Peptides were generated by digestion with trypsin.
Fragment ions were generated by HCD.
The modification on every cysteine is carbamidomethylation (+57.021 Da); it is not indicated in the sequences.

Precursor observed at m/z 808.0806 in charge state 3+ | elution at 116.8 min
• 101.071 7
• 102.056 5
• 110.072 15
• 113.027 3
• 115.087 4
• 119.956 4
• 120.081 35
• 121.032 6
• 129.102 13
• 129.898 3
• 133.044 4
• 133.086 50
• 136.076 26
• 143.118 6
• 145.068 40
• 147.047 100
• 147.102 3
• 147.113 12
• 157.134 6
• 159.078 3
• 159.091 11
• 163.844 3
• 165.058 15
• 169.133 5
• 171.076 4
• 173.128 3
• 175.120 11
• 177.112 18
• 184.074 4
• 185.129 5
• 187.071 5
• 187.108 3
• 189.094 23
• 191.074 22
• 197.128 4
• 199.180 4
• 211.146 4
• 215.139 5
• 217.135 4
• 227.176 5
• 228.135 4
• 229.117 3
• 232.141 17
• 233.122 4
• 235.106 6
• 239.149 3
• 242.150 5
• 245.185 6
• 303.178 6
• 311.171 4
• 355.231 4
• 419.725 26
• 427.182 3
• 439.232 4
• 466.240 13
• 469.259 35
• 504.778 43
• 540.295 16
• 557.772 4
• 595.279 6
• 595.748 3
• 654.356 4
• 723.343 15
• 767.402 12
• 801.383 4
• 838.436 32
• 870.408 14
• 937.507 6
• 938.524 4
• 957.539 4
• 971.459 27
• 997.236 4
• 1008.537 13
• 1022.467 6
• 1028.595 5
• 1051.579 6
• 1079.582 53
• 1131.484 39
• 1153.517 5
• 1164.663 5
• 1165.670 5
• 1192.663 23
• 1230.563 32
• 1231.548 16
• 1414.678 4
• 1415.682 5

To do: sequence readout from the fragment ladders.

Converting the precursor at m/z 808.0806 (3+) to neutral mass gives 2421.220 Da.

y-ion ladder, read starting at the C-terminus, from H2O plus a proton (19.018):
y1 175.120: +156.102 = R
y2 232.141: +57.021 = G
y3 303.178: +71.037 = A
y4 466.240: +163.062 = Y
y5 595.279: +129.039 = E
y6 723.343: +128.064 = Q
y7 870.408: +147.065 = F
y8 971.459: +101.051 = T
y9 1131.484: +160.025 = C(+57.02)
y10 1230.563: +99.079 = V
y12 1414.678: +184.115 = perhaps A + L/I (order unknown)
Beyond the last y ion, up to the whole peptide (MH+): 1007.55 = a gap (residues unknown)

The b series is read from the N-terminus and starts from a proton (1.007):
b ion 767.402: +766.395 = a gap (residues unknown)
b ion 838.436: +71.034 = A
b ion 937.507: +99.071 = V
b ion 1008.537: +71.030 = A
b ion 1079.582: +71.045 = A
b ion 1192.663: +113.081 = L/I

From these steps alone: [766.395]AVAALVCTFQEYAGR. Mass does not tell L from I, so L stands for either.

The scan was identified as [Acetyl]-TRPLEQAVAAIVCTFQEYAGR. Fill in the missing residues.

[Acetyl]-TRPLEQ accounts for the 766.395 gap (calc. 766.397).
Calculated mass 2421.211 Da; observed 2421.220 Da.

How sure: 99%
Matched peaks:
Q immonium: 101.071
E immonium: 102.056
F immonium: 120.081
C(cam) immonium: 133.044
Y immonium: 136.076
internal-AI-CO: 157.134
y1+: 175.120
internal-AI: 185.129
internal-PL: 211.146
y2+: 232.141
internal-YA: 235.106
internal-AVA: 242.150
y3+: 303.178
b5-H2O++: 311.171
internal-VAAI: 355.231
b7++: 419.725
y4+: 466.240
b8++: 469.259
b9++: 504.778
b10++: 540.295
y5+: 595.279
y6+: 723.343
b6+: 767.402
b7+: 838.436
y7+: 870.408
b8+: 937.507
y8+: 971.459
b9+: 1008.537
b10+: 1079.582
y9+: 1131.484
b11+: 1192.663
y10+: 1230.563
y12+: 1414.678
y12+ 13C: 1415.682